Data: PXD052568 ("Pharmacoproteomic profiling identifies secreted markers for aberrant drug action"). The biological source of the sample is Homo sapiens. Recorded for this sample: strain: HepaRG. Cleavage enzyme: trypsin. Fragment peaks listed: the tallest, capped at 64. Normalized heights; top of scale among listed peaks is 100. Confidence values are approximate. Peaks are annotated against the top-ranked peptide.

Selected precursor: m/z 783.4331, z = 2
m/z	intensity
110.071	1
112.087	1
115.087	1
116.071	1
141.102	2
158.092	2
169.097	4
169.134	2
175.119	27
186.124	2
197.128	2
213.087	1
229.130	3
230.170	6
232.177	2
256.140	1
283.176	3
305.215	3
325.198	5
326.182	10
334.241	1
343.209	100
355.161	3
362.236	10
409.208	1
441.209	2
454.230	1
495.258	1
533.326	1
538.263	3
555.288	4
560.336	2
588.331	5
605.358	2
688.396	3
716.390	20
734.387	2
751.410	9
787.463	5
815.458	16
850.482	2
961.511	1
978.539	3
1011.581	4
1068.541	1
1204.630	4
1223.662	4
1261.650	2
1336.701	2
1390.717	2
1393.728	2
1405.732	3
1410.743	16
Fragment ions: 175.12: y1, 343.21: y3, 555.29: y5, 751.41: y7, 850.48: y8, 978.54: y9, 1204.63: y11, 362.24: b1, 588.33: b3, 716.39: b4, 815.46: b5, 1011.58: b7, 1223.66: b9, 158.09: y1-17, 229.13: y2-17, 325.20: y3-18, 326.18: y3-17, 441.21: y4-17, 538.26: y5-17, 734.39: y7-17, 961.51: y9-17, 334.24: a1, 560.34: a3, 688.40: a4, 787.46: a5, 141.10: internal PA-28, 169.10: internal PA, 169.13: internal VP-28, 197.13: internal VP, 213.09: internal PD, 355.16: internal PEQ, 409.21: internal PVPD, 454.23: internal PEQV, 112.09: imm(R-17), 305.22: intact tag
Candidates, best first:
#1 (tmtpro)-GPEQVPVPDPAR	very strong, 99%
Formula: C63[13C]7H113N17[15N]2O21 | Matched intensity: 84% | Backbone bonds with an ion: 7 of 11 | Observed mass: 1564.852 Da